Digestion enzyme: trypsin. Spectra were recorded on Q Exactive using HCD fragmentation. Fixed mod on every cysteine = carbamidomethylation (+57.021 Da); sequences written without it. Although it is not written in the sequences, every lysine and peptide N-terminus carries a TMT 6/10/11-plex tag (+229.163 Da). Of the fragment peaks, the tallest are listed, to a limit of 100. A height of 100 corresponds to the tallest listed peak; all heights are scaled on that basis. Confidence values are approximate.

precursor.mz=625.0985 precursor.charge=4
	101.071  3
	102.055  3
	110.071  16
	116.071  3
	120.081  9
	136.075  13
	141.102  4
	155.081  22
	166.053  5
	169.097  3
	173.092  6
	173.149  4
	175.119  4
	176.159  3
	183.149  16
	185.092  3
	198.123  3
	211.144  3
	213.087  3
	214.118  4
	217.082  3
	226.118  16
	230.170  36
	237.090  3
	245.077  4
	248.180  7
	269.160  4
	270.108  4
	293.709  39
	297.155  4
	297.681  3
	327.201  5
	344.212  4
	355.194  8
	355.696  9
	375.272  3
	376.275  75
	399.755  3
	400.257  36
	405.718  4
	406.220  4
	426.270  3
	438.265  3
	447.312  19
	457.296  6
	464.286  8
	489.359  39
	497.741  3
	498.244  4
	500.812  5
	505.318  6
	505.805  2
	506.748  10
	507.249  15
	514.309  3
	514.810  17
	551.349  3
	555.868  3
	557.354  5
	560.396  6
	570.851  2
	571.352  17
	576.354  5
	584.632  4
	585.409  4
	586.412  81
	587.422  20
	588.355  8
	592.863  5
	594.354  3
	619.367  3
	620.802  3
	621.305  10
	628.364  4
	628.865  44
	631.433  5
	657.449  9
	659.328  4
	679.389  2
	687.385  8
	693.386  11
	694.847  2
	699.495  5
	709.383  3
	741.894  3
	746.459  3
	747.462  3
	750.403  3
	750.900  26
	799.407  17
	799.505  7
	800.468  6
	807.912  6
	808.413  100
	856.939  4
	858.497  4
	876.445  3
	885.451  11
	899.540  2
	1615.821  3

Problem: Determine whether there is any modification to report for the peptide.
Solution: None to report.

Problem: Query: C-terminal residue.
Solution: The residue is lysine (K).

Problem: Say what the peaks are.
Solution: 376.275 [y1]; 489.359 [y2]; 586.412 [y3]; 293.709 [y3^2]; 657.449 [y4]; 587.422 [b1]; 799.505 [b3]; 400.257 [b3^2]; 464.286 [b4^2]; 514.810 [b5^2]; 571.352 [b6^2]; 628.865 [b7^2]; 693.386 [b8^2]; 750.900 [b9^2]; 1615.821 [b10]; 808.413 [b10^2]; 856.939 [b11^2]; 885.451 [b12^2]; 505.805 [b5-H2O^2]; 741.894 [b9-H2O^2]; 799.407 [b10-H2O^2]; 876.445 [b12-H2O^2]; 141.102 [internal AP-CO]; 155.081 [internal PG]; 169.097 [internal AP]; 183.149 [internal PL-CO]; 185.092 [internal PD-CO]; 211.144 [internal PL]; 213.087 [internal PD]; 217.082 [internal DE-CO]; 226.118 [internal PGA]; 245.077 [internal DE]; 270.108 [internal DPG]; 297.155 [internal PGAA]; 101.071 [imm Q]; 102.055 [imm E]; 230.170 [cleaved tag]

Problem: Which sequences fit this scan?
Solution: KPDQTLDEDDPGAAPLK
Chance of being right: 0.99
Likely co-fragmented peptide: NIHDTSDLDAIAK, 3+, precursor 624.35. Ions: 447.312 [y2]; 457.296 [b2]; 560.396 [y3]; 594.354 [b3]; 631.433 [y4]; 709.383 [b4]; 746.459 [y5]